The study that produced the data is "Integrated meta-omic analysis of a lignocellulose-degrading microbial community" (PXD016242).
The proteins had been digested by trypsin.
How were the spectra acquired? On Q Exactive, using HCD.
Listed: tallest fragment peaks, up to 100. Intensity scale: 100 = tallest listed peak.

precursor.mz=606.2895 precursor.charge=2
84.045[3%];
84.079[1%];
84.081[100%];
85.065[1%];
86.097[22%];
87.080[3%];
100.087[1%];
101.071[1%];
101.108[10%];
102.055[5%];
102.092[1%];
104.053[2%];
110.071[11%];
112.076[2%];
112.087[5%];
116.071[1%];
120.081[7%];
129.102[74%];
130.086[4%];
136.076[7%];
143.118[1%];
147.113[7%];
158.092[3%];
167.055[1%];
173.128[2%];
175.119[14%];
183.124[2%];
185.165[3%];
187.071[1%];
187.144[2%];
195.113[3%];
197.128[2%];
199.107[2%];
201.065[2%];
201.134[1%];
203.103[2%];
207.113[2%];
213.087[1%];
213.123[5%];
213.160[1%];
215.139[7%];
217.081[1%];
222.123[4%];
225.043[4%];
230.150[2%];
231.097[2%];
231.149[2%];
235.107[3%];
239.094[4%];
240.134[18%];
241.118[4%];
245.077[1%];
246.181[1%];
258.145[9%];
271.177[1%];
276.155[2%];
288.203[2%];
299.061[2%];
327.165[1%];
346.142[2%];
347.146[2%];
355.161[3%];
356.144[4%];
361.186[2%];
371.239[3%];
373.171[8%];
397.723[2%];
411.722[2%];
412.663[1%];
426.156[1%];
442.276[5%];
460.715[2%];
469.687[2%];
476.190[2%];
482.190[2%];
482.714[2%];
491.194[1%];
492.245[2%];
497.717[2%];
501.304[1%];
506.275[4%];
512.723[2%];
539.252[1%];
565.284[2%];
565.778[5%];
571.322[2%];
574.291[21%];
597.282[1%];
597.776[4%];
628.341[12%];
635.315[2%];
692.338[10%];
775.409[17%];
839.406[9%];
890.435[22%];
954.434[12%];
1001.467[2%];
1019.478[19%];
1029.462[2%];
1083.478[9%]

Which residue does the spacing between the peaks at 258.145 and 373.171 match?
The gap equals 115.026 and corresponds to aspartate (D), which has a residue mass of 115.027.

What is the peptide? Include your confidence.
1. KEDFGEAM[+15.9949]LR (99%)

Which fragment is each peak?
- 175.12: y1
- 288.20: y2
- 506.28: y4
- 635.32: y5
- 692.34: y6
- 839.41: y7
- 954.43: y8
- 1083.48: y9
- 258.15: b2
- 373.17: b3
- 158.09: y1-NH3
- 271.18: y2-NH3
- 371.24: y3-CH4SO
- 442.28: y4-CH4SO
- 571.32: y5-CH4SO
- 628.34: y6-CH4SO
- 775.41: y7-CH4SO
- 890.44: y8-CH4SO
- 1019.48: y9-CH4SO
- 240.13: b2-H2O
- 241.12: b2-NH3
- 355.16: b3-H2O
- 356.14: b3-NH3
- 101.11: a1
- 230.15: a2
- 574.29: p-CH4SO²⁺
- 597.28: p-H2O²⁺
- 597.78: p-NH3²⁺
- 84.05: immonium E-H2O
- 84.08: immonium K-NH3
- 86.10: immonium L/I
- 102.06: immonium E
- 104.05: immonium M
- 112.09: immonium R-NH3
- 120.08: immonium F